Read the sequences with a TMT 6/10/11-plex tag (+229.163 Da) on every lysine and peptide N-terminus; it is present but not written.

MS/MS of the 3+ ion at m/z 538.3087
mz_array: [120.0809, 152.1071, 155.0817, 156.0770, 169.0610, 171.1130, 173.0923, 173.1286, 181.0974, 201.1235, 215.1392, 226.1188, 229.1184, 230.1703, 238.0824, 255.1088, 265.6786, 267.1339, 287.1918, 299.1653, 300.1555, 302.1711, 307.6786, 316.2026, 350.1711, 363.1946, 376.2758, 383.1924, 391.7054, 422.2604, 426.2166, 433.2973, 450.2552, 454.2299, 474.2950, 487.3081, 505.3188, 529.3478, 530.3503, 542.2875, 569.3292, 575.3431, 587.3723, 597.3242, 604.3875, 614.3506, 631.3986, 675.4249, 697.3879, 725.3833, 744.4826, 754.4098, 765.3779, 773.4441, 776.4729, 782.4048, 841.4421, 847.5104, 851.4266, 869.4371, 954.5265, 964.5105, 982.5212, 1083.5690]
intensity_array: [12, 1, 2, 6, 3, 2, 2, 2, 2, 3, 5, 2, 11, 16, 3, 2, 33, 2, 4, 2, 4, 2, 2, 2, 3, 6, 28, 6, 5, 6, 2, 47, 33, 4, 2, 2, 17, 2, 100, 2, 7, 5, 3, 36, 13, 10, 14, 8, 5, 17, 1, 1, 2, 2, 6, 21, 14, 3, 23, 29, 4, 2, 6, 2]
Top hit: GYFQGSLTPGK (prob. 0.99)
Mods: only the fixed ones | Formula: C69[13C]8H119N15[15N]2O20 | Monoisotopic mass: 1611.9026 Da | Share of listed intensity explained: 77% | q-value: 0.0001 | From protein: RE03883p (Dmel\CG13321, Q7JZZ3) | Observed mass: 1611.904 Da | Stretches of unproven order: none
Fragment matches: y_3 (530.3503), y_2 (433.2973), b_3 (597.3242), y_3++ (265.6786), b_2 (450.2552), b_6 (869.4371), y_1 (376.2758), b_6-H2O (851.4266), b_5 (782.4048), b_4 (725.3833), whole tag (230.1703), y_4 (631.3986), a_6 (841.4421), F immonium (120.0809), a_3 (569.3292), a_2 (422.2604), b_7 (982.5212), int(LT) (215.1392), a_4 (697.3879), a_7 (954.5265), b_1 (287.1918), int(SL) (201.1235), int(SLT) (302.1711), y_4++ (316.2026), b_5-NH3 (765.3779), int(SL-CO) (173.1286), int(PG) (155.0817), b_8 (1083.5690), b_7-H2O (964.5105), a_5 (754.4098), y_5 (744.4826)

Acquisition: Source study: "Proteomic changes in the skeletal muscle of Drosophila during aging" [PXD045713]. The sample comes from Drosophila melanogaster. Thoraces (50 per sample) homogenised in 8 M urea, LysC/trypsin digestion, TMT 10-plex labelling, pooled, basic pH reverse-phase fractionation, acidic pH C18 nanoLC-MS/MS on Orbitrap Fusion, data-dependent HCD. The sample: run type: fraction series; strain: w1118; material: thorax (skeletal muscle), male; mixed conditions: age 1 week and 8 weeks; fraction: 6. The peptides come from proteins digested with trypsin. Measured on Orbitrap Fusion (HCD).